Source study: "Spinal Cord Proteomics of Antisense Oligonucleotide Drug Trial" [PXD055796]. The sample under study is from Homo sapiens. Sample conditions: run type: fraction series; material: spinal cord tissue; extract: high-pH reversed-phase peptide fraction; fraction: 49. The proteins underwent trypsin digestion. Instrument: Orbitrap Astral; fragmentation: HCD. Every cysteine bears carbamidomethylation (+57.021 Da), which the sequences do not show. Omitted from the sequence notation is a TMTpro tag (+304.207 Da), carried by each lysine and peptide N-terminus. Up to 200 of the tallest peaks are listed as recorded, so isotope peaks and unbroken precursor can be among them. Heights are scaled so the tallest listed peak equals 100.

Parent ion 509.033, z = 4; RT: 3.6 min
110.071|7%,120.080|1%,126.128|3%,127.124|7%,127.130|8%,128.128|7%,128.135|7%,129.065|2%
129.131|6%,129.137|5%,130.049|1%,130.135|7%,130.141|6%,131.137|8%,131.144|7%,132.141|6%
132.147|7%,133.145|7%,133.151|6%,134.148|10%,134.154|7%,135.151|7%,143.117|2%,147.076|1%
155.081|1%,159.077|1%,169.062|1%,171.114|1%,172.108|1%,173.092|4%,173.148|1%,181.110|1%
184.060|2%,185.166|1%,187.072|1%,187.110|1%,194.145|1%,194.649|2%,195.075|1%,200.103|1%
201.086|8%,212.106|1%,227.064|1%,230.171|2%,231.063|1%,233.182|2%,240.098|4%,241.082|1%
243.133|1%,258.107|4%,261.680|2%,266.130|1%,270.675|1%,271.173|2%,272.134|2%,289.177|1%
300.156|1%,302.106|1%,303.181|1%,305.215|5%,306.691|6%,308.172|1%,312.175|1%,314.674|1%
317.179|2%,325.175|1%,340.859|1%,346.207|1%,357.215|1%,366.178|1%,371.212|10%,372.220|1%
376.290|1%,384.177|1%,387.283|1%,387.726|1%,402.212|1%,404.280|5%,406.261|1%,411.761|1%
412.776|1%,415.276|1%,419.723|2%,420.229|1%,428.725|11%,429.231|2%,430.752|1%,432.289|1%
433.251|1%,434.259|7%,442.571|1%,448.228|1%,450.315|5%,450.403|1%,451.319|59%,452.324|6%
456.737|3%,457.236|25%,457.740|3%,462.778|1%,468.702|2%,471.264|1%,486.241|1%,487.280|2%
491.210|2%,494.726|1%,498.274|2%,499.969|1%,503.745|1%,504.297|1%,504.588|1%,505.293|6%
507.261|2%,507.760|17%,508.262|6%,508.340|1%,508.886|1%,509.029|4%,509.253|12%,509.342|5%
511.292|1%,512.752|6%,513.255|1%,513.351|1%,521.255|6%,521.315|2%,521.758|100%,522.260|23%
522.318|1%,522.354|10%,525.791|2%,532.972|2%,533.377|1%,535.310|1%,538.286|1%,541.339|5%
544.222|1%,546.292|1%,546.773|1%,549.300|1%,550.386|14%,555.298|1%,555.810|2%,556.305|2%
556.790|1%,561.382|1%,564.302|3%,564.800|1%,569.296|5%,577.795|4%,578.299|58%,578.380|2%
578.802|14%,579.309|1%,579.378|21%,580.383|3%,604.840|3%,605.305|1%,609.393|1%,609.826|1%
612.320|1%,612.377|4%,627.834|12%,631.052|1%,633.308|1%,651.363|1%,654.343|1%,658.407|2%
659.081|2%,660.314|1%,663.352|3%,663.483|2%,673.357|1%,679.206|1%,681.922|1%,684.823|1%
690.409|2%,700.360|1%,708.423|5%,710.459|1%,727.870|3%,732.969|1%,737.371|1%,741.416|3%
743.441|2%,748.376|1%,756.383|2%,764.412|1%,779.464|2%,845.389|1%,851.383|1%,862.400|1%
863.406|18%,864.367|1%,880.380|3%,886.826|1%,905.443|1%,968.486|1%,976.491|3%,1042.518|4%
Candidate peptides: {"VHAEN[Deamidated]GELVAEGAK": 0.99}
PTMs: deamidation on N5; Molecular formula: C76[13C]14H147N19[15N]4O29; Matched intensity: 70%; Backbone bonds with an ion: 13 of 13; Species: Homo sapiens; Neutral mass: 2032.103 Da
Interpreted peaks:
ion	m/z
imm. H	110.071
tag reporter	126.128
tag reporter	127.124
tag reporter	127.130
tag reporter	128.128
tag reporter	128.135
int(GA)	129.065
tag reporter	129.131
tag reporter	129.137
tag reporter	130.135
tag reporter	130.141
tag reporter	131.137
tag reporter	131.144
tag reporter	132.141
tag reporter	132.147
tag reporter	133.145
tag reporter	133.151
tag reporter	134.148
tag reporter	134.154
tag reporter	135.151
int(GE-28)	159.077
int(AE-28)	173.092
int(GE)	187.072
int(AE)	201.086
int(AEG-18)	240.098
int(EL)	243.133
int(AEG)	258.107
y2(2+)	261.680
b2(2+)	271.173
int(GEL)	300.156
cleaved tag	305.215
b3(2+)	306.691
b4(2+)	371.212
a1	376.290
b1	404.280
b5-18(2+)	419.723
b5(2+)	428.725
b5(2+)+i	429.231
b6-18(2+)	448.228
y1	451.319
y1+i	452.324
b6(2+)	457.236
b6(2+)+i	457.740
precursor(4+)	509.029
b7-18(2+)	512.752
b7-18(2+)+i	513.255
a2	513.351
b7(2+)	521.758
b7(2+)+i	522.260
y2	522.354
b2	541.339
b8-18(2+)	569.296
b8(2+)	578.299
b8(2+)+i	578.802
b8(2+)+2i	579.309
y3	579.378
y3+i	580.383
b3	612.377
b9(2+)	627.834
b10-18(2+)	654.343
b10(2+)	663.352
y4-18	690.409
y4	708.423
b11(2+)	727.870
b4	741.416
b12(2+)	756.383
y5	779.464
b7	1042.518